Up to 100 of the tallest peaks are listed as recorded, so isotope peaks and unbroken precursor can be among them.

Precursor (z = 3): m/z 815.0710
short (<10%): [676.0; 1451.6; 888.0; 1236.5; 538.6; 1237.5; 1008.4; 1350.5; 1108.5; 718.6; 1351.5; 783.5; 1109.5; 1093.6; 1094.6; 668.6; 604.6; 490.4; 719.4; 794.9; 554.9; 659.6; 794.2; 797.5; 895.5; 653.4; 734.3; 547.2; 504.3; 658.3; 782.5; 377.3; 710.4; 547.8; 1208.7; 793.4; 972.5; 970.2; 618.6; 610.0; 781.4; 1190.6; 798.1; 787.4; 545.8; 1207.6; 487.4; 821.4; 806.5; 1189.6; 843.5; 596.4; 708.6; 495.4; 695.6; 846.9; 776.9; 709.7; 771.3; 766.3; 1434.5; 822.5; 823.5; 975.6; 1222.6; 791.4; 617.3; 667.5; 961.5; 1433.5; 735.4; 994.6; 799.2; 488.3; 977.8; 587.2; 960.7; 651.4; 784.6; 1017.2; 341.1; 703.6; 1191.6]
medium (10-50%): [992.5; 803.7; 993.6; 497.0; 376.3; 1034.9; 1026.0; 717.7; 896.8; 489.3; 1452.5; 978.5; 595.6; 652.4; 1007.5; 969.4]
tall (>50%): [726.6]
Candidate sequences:
#1 (tmt)-AC(cam)TGDSWTQNTPNEYIK(tmt), high
Theoretical neutral mass: 2442.1891 Da | Bonds covered: 12 of 16 | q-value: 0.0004 | Protein: Microtubule cross-linking factor 2 (MTCL2, O94964) | Species: Homo sapiens
Labelled peaks: 376.3 (y1), 377.3 (y1 iso1), 489.3 (y2), 490.4 (y2 iso1), 497.0 (y6 2+), 595.6 (y8-H2O 2+), 652.4 (y3), 653.4 (y3 iso1), 676.0 (b10 2+), 717.7 (b11-H2O 2+ or b11-NH3 2+), 726.6 (b11 2+), 734.3 (b5), 735.4 (b5 iso1), 781.4 (y4), 821.4 (b6), 895.5 (y5), 896.8 (b14 2+), 992.5 (y6), 993.6 (y6 iso1), 1007.5 (b7), 1008.4 (b7 iso1), 1034.9 (b16 2+), 1093.6 (y7), 1108.5 (b8), 1189.6 (y8-H2O), 1207.6 (y8), 1236.5 (b9), 1237.5 (b9 iso1), 1350.5 (b10), 1351.5 (b10 iso1), 1451.6 (b11)

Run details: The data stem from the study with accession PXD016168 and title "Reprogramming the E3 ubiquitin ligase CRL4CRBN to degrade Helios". Source species: Homo sapiens. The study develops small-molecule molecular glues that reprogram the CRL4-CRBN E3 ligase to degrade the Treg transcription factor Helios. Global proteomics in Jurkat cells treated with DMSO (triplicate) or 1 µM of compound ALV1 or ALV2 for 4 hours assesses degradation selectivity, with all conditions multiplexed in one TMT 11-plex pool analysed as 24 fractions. Experimental condition: run type: fraction series; strain: Jurkat; material: cells; health: T-cell acute lymphoblastic leukemia cell line; time: 4 hours; tmt channels: vehicle (DMSO) x3, ALV1 1 µM, ALV2 1 µM; fraction: 2. Proteins were cut into peptides with trypsin. Note that the data were acquired on Orbitrap Fusion Lumos with CID fragmentation. Expect fragment mass errors of up to 0.5 m/z.